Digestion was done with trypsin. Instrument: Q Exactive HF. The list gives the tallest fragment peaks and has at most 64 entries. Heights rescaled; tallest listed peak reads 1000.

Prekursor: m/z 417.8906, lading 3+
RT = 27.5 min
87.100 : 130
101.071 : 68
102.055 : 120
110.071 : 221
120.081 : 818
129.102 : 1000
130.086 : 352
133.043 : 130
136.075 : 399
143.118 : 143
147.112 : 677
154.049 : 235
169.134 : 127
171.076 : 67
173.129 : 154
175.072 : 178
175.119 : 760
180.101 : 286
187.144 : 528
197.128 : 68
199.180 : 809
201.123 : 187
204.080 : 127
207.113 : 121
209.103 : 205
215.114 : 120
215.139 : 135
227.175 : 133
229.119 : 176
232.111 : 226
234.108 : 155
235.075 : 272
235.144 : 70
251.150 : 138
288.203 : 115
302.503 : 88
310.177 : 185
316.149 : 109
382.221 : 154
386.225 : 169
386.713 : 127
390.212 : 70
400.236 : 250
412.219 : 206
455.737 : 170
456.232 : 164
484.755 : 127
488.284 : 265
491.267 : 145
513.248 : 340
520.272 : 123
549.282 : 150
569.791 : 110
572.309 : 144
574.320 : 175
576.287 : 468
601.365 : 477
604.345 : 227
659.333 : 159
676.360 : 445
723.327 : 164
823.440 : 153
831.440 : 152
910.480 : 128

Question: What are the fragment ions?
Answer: 147.112 -> y1+ +K; 310.177 -> y5++; 676.360 -> y6+ +G; 823.440 -> y7+ +F; 412.219 -> y7++; 910.480 -> y8+ +S; 455.737 -> y8++; 513.248 -> y9++ +D; 569.791 -> y10++ +I; 227.175 -> b2+ +LI; 129.102 -> y1-H2O+; 130.086 -> y1-NH3+; 659.333 -> y6-NH3+; 199.180 -> a2+; 316.149 -> internal IDS; 102.055 -> Imm-E; 120.081 -> Imm-F

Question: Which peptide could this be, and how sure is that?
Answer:
1) LIDSFGEKTNK: 99%

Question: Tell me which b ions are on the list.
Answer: b2.